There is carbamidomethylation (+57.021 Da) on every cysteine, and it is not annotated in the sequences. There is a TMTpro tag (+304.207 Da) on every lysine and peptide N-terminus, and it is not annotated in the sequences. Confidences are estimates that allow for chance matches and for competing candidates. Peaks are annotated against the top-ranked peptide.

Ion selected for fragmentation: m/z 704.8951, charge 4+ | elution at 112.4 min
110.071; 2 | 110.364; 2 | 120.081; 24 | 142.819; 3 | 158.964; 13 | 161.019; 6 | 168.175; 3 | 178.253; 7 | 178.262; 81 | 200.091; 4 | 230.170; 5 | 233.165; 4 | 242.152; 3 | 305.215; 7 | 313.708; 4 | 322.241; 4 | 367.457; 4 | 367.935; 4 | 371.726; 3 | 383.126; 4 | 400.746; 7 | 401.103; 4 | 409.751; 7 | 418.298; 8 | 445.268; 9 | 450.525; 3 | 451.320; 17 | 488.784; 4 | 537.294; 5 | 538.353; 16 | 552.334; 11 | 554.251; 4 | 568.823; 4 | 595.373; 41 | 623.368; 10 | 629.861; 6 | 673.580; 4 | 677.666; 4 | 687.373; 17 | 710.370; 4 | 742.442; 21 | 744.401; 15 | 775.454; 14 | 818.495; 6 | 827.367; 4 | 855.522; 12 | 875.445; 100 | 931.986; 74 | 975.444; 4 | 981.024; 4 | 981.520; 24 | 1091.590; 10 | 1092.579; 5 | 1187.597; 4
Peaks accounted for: y1 +K at 451.320; y2 +S at 538.353; y3 +G at 595.373; y4 +F at 742.442; y4^2 at 371.726; y5 +L at 855.522; b1 +I at 418.298; b4 +LED at 775.454; b8^2 at 629.861; b9^2 +D at 687.373; b10^2 +N at 744.401; b12^2 +FD at 875.445; b13^2 +L at 931.986; b14^2 +V at 981.520; imm. F at 120.081; tag ion at 305.215
Call: ILEDMRPVDNFDLVLFGSK
P(correct): 0.99
Other possibilities: nothing close
Mods: only the fixed ones | Formula: C116[13C]14H208N26[15N]4O36S | Intensity explained: 59% | Protein match: Inter-alpha-trypsin inhibitor heavy chain H1 (Itih1, Q61702) | Location: 315-333 | Organism: Mus musculus | Measured neutral mass: 2815.551 Da | Order not shown by the fragments: L2-D4, M5-V8, F11-D12

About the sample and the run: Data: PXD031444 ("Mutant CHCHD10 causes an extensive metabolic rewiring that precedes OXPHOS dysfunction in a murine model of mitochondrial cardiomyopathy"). Organism(s): Mus musculus. Recorded for this sample: material: heart. The enzyme used for digestion was trypsin. MS2 spectra: HCD, acquired on Orbitrap Fusion Lumos.